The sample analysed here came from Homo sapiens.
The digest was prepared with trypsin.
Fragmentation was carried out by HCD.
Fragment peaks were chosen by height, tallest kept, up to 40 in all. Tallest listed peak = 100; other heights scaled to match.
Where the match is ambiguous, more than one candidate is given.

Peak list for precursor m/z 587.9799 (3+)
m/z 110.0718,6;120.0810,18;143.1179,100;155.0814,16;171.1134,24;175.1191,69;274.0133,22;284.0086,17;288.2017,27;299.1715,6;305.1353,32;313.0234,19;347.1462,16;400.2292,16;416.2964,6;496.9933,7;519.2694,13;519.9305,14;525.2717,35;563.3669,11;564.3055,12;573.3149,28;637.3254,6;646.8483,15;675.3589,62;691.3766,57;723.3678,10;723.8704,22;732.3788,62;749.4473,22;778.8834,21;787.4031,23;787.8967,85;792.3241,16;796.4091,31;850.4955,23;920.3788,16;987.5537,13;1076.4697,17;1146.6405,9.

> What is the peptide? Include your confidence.
GIQNGFGTHTWFLKR, 99%

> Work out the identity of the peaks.
- 143.1179: a2
- 787.8967: y13-NH3^2
- 175.1191: y1
- 675.3589: y11^2
- 732.3788: y12^2
- 796.4091: y13^2
- 573.3149: y9^2
- 171.1134: b2
- 787.4031: y13-H2O^2
- 850.4955: y6
- 723.8704: y12-NH3^2
- 749.4473: y5
- 120.0810: imm(F)
- 646.8483: y10^2
- 987.5537: y7
- 564.3055: y9-H2O^2
- 563.3669: y4
- 416.2964: y3
- 110.0718: imm(H)
- 299.1715: b3

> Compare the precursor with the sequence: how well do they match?
A theoretical m/z of 587.9776 puts the error at +3.9 ppm.

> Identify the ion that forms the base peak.
Peak m/z 143.1179 -> a2: the first 2 residues (GI), charge 1+, minus CO.

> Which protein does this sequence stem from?
Radial spoke head 10 homolog B2 (RSPH10B2, B2RC85), residues 258 to 272 (other genes whose proteins hold it: 1).

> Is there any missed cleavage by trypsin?
1, located after K14.